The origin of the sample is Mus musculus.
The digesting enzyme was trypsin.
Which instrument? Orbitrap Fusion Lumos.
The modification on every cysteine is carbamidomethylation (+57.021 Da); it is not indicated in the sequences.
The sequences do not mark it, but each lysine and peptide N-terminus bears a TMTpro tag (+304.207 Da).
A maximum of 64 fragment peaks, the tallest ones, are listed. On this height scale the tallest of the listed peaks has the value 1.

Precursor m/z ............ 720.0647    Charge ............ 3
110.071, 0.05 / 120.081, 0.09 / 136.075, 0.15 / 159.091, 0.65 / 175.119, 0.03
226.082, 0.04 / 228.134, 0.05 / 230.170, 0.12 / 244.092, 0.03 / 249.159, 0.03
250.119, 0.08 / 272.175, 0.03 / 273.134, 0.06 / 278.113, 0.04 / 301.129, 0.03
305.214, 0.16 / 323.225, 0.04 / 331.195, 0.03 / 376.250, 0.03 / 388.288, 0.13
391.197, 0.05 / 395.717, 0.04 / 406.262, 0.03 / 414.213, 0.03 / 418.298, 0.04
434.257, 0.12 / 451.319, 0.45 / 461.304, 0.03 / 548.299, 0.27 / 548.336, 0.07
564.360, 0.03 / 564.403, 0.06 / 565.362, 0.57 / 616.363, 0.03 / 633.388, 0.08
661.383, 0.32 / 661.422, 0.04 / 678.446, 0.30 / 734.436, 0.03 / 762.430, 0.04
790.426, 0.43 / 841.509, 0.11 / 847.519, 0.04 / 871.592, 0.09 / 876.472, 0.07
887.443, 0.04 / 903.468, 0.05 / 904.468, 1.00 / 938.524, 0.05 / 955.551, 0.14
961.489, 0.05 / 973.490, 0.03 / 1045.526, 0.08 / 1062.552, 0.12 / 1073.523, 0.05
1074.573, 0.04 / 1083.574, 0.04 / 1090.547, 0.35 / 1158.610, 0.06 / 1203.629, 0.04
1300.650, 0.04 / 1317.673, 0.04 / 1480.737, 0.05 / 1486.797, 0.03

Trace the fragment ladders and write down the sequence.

The neutral mass calculated from the precursor m/z 720.0647 and charge 3+ is 2157.172 Da.

y ions read from the C-terminal end; the starting point is water plus a proton (19.018):
y1 451.319: +432.301 = K(+304.21)
y2 565.362: +114.043 = N
y3 678.446: +113.084 = L/I
y4 841.509: +163.063 = Y
y5 955.551: +114.042 = N
From the final y ion to the whole peptide (MH+): 1202.63 = an unassigned stretch

b series read N-terminus first; origin at a proton (1.007):
b1 434.257: +433.250 = E with the terminal +304.21
b2 548.299: +114.042 = N
b3 661.383: +113.084 = L/I
b4 790.426: +129.043 = E
b5 904.468: +114.042 = N
b6 1090.547: +186.079 = W
b7 1203.629: +113.082 = L/I
b8 1317.673: +114.044 = N
b9 1480.737: +163.064 = Y
Mass difference, last b ion to MH+ minus H2O: 659.43 = an unassigned stretch

Matched peptide: ENLENWLNYLNK. Calculated mass: 2157.172 Da. The ladders do not distinguish L from I.

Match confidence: 0.99
Labelled peaks: 904.468 [b5], 159.091 [W immonium], 565.362 [y2], 451.319 [y1], 790.426 [b4], 1090.547 [b6], 661.383 [b3], 678.446 [y3], 548.299 [b2], 305.214 [intact tag], 136.075 [Y immonium], 955.551 [y5], 434.257 [b1], 1062.552 [a6], 841.509 [y4], 633.388 [a3], 250.119 [internal NY-CO], 548.336 [y2-NH3], 876.472 [a5], 273.134 [internal NW-CO], 228.134 [internal NL], 1480.737 [b9], 938.524 [y5-NH3], 391.197 [internal LNY], 1073.523 [b6-NH3], 762.430 [a4], 887.443 [b5-NH3], 1317.673 [b8], 661.422 [y3-NH3], 1203.629 [b7], 1300.650 [b8-NH3], 278.113 [internal NY], 226.082 [internal EN-H2O], 414.213 [internal NWL], 406.262 [a1], 244.092 [internal EN], 301.129 [internal NW]